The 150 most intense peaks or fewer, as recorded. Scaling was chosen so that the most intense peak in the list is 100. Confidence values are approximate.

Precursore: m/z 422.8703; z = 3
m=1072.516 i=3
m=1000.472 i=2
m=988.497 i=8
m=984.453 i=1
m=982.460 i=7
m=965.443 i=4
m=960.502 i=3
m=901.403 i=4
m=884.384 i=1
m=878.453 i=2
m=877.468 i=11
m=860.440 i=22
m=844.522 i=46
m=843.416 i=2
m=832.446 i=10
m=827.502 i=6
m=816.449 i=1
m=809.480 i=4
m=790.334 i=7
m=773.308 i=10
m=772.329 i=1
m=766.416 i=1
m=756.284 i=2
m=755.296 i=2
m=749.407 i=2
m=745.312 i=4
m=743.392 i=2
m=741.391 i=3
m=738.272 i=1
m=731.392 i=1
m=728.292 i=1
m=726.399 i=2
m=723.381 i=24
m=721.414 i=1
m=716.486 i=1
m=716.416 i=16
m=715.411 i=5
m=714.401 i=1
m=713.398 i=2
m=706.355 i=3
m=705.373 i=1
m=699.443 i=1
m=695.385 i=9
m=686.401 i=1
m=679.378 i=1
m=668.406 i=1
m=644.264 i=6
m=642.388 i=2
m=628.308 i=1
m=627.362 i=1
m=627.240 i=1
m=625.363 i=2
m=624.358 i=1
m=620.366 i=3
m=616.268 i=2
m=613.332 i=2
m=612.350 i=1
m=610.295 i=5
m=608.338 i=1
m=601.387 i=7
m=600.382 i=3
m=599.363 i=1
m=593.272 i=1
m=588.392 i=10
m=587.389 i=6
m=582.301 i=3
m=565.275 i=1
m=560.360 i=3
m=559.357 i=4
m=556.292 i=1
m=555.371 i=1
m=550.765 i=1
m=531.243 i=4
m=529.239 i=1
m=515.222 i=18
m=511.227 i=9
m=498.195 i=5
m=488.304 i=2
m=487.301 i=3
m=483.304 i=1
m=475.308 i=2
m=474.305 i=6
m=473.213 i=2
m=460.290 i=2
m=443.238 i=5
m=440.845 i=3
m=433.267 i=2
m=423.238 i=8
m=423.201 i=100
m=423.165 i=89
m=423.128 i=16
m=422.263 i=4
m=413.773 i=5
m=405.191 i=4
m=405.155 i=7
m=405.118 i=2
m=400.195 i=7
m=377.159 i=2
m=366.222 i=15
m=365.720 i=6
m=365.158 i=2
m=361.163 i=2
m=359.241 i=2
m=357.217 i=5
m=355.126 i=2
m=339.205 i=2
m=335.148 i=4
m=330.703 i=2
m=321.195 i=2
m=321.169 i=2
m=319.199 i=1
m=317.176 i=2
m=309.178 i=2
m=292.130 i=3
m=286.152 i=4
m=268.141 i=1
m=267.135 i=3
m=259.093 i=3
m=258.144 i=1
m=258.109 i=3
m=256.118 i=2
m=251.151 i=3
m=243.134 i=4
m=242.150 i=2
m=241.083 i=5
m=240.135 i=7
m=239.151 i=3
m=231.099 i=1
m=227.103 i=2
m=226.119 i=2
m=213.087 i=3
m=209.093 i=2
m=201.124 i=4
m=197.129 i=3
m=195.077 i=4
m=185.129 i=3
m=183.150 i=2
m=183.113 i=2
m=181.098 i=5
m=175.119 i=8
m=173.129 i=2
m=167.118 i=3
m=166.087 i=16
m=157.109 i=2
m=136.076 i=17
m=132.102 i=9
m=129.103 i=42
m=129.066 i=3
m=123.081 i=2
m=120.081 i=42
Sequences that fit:
1. RENDEEKVTF	firm
Modified residues: none | Monoisotopic mass: 1265.5888 Da | Precursor error: +0.2 ppm | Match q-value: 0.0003 | From protein: DNA/RNA-binding protein KIN17 (KIN, O60870) | Protein's organism: Homo sapiens | Precursor neutral mass: 1265.589 Da
Fragment matches: 120.081 [imm(F)] | 166.087 [y1] | 267.135 [y2] | 268.141 [b2-H2O] | 286.152 [b2] | 339.205 [internal EKV-H2O] | 357.217 [internal EKV] | 400.195 [b3] | 498.195 [b4-NH3] | 515.222 [b4] | 616.268 [a5] | 627.240 [b5-NH3] | 644.264 [b5] | 745.312 [a6] | 755.296 [b6-H2O] | 756.284 [b6-NH3] | 773.308 [b6] | 884.384 [b7-NH3] | 901.403 [b7] | 982.460 [b8-H2O] | 1000.472 [b8]

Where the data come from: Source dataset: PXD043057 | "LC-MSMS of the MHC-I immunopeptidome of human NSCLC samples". In terms of species, the sample is from Homo sapiens. Recorded for this sample: material: lung tumor tissue; clinical group: non-small cell lung carcinoma; extract: MHC class I immunoprecipitation (W6/32), eluted peptides. Proteolytic digestion was not part of the sample preparation. For these measurements the instrument was orbitrap.